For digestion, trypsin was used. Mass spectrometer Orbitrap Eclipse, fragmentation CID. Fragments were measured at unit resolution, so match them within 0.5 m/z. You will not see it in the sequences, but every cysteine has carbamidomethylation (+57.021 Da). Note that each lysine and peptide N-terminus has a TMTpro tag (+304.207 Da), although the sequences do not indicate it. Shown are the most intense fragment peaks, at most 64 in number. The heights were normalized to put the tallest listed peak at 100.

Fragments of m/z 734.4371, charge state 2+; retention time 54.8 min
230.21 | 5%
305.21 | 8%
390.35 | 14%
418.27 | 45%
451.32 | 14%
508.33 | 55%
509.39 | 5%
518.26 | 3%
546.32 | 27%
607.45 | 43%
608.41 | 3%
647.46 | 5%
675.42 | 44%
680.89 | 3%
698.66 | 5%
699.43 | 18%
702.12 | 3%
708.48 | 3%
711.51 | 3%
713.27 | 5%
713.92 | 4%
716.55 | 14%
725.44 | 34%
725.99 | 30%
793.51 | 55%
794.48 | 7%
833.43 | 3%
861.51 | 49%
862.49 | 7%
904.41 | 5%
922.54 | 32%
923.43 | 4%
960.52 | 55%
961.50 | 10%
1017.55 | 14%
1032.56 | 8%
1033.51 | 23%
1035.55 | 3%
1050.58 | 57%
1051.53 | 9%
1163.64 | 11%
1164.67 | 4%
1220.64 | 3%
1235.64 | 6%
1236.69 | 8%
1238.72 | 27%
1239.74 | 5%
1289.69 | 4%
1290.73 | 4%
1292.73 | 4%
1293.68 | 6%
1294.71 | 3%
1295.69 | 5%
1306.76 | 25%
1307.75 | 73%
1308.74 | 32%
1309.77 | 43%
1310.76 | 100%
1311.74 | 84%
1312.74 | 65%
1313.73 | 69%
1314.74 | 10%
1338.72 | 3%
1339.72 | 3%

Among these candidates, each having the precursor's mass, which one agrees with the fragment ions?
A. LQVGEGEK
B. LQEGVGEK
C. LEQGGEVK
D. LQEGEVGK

Candidate D, LQEGEVGK. A count of matched b and y ions gives 7 for A, 8 for B, 6 for C and 12 for D.

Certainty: confident
Fragment annotation: y1 451.32; y2 508.33; y3 607.45; y5 793.51; y6 922.54; y7 1050.58; b1 418.27; b2 546.32; b3 675.42; b5 861.51; b6 960.52; b7 1017.55; y7-H2O 1032.56; y7-NH3 1033.51; a1 390.35; a2 518.26; a3 647.46; a5 833.43; prec-H2O^2+ 725.44; y2 isotope 509.39; y3 isotope 608.41; y5 isotope 794.48; b5 isotope 862.49; y6 isotope 923.43; b6 isotope 961.50; y7 isotope 1051.53